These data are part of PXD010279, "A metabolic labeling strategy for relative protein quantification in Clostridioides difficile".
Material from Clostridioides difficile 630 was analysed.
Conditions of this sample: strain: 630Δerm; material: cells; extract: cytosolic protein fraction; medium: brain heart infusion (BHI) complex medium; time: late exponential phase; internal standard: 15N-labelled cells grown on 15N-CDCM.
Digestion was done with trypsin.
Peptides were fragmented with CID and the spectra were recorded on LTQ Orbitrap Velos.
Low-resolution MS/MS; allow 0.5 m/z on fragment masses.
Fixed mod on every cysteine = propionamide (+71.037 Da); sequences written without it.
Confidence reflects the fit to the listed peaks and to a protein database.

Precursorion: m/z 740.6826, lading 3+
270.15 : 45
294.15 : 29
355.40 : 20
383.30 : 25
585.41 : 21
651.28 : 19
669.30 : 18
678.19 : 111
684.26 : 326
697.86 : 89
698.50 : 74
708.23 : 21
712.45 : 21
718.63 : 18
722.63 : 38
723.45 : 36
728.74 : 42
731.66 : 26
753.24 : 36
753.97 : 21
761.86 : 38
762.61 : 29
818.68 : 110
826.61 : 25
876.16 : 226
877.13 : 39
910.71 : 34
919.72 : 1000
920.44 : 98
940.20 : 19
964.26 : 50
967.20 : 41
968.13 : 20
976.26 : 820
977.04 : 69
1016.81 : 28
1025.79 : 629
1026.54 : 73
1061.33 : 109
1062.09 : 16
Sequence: VAVLSDIQGMEDHLGDMDFK
Confidence in the match: almost certain, 99%
PTMs: none | Molecular formula: C95H150N24O33S2 | Calculated mass: 2219.0239 Da | Cleavages seen: 10 of 19 | Precursor neutral mass: 2219.026 Da
Marked peaks: 270.15 [b3], 294.15 [y2], 383.30 [b4], 585.41 [b6], 678.19 [y18-H2O³⁺], 684.26 [y18³⁺], 697.86 [y12²⁺], 712.45 [y6], 761.86 [y13²⁺], 818.68 [y14²⁺], 826.61 [b8], 876.16 [y15²⁺], 919.72 [y16²⁺], 964.26 [b18²⁺], 976.26 [y17²⁺], 1025.79 [y18²⁺], 1061.33 [y19²⁺]